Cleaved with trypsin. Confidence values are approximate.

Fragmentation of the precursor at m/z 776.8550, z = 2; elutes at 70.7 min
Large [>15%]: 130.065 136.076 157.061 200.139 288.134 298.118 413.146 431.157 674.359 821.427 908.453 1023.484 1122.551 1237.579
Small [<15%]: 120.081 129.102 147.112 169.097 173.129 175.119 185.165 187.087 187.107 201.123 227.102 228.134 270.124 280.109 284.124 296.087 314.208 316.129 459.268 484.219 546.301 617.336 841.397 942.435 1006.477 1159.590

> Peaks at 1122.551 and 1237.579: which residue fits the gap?
The gap is 115.028, which matches aspartate (D), residue mass 115.027.

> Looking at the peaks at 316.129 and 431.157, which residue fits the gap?
Spacing 115.028 -> aspartate (D), residue mass 115.027.

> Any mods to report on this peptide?
Yes. To be listed: deamidation on N5.

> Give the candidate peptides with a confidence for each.
EWDVN(deam)SFGASGAGVR - 0.99

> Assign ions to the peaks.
{"F immonium": 120.081, "y1": 175.119, "internal AGV": 228.134, "a2": 288.134, "b2-18": 298.118, "b2": 316.129, "b3-18": 413.146, "b3": 431.157, "y5": 459.268, "y6": 546.301, "y7": 617.336, "y8": 674.359, "y9": 821.427, "y10": 908.453, "y11": 1023.484, "y12": 1122.551, "y13": 1237.579}

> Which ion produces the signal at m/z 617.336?
What appears at m/z 617.336 is y7, namely the last 7 residues (ASGAGVR), charge 1+.